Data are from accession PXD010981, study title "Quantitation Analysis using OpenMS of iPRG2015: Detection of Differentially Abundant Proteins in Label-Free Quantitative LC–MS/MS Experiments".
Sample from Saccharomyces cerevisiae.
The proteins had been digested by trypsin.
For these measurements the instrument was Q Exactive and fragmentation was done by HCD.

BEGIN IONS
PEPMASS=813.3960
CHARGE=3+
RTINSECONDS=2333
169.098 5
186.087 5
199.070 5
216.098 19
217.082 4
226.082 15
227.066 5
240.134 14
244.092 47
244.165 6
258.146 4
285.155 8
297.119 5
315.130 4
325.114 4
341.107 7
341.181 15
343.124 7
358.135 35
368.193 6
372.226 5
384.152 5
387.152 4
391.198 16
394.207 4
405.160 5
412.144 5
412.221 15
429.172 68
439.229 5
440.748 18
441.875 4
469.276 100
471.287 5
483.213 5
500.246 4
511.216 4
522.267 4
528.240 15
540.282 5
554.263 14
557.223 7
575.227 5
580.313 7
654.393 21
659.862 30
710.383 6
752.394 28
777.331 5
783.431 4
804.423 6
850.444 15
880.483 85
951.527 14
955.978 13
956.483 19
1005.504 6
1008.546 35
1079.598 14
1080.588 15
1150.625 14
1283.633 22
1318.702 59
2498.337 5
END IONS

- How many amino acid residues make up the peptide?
  It contains 25 residues.

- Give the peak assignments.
  169.098 PA internal | 186.087 NA internal | 199.070 TD-H2O internal | 216.098 a2+ | 217.082 TD internal | 226.082 b2-H2O+ | 227.066 b2-NH3+ | 240.134 PAA internal | 244.092 b2+ | 258.146 y2-NH3+ | 285.155 NAV internal | 297.119 ENA-H2O internal | 315.130 ENA internal | 341.107 b3-NH3+ | 341.181 TPAA internal | 358.135 b3+ | 368.193 PAAAG internal | 372.226 y3+ | 405.160 STDT internal | 412.144 b4-NH3+ | 412.221 PEGK internal | 429.172 b4+ | 439.229 PAAAGA internal | 440.748 y8++ | 469.276 y4+ | 500.246 a5+ | 511.216 b5-NH3+ | 528.240 b5+ | 654.393 y6+ | 659.862 y14++ | 710.383 y15++ | 783.431 y7+ | 804.423 y17++ | 880.483 y8+ | 951.527 y9+ | 955.978 y20++ | 956.483 y20++ isotope | 1005.504 y21++ | 1008.546 y10+ | 1079.598 y11+ | 1150.625 y12+ | 1318.702 y14+

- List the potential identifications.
  NENAVSTDTSTPAAAGAPEGKPPQK
Probability correct: 99%
Not ruled out: nothing close

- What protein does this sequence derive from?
  PAB1-binding protein 1 (PBP1, P53297), residues 345 to 369.

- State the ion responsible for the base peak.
  The peak at m/z 469.276 is y4+: the last 4 residues (PPQK), charge 1+.